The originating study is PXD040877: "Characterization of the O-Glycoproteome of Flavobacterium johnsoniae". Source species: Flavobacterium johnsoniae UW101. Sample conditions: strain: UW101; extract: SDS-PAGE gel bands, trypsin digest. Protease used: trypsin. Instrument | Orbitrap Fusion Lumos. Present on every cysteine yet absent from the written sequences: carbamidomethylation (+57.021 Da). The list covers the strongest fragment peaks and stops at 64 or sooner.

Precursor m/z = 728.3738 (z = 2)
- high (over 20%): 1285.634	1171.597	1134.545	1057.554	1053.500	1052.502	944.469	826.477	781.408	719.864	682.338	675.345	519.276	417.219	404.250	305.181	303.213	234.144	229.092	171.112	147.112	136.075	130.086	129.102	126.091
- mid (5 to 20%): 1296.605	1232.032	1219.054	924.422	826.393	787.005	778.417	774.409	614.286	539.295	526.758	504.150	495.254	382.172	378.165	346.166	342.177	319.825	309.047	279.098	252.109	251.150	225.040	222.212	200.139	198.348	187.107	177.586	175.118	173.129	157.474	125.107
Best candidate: (ac)-KNNLYVYDVASK, high
Chemical formula: C66H102N16O21
Calculated monoisotopic mass: 1454.7405 Da
Mass error: -5.1 ppm
Share of listed intensity explained: 63%
Bonds covered: 11 of 11
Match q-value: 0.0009
Protein match: Peptidase family S9B, dipeptidylpeptidase IV domain protein (Fjoh_1419, A5FK22)
Neutral mass: 1454.733 Da
Order not shown by the fragments: none
Annotated peaks: 129.10 y1-H2O | 130.09 y1-NH3 | 136.08 Y immonium | 147.11 y1 | 171.11 b1 | 229.09 internal-NN | 234.14 y2 | 279.10 internal-YD | 305.18 y3 | 342.18 internal-NNL | 378.17 internal-VYD | 382.17 b3-NH3 | 404.25 y4 | 495.25 b4-NH3 | 519.28 y5 | 526.76 b8^2+ | 675.35 b5 | 682.34 y6 | 719.86 p-NH3^2+ | 774.41 b6 | 781.41 y7 | 944.47 y8 | 1052.50 b8 | 1053.50 b8 isotope | 1057.55 y9 | 1134.55 b9-NH3 | 1171.60 y10 | 1285.63 y11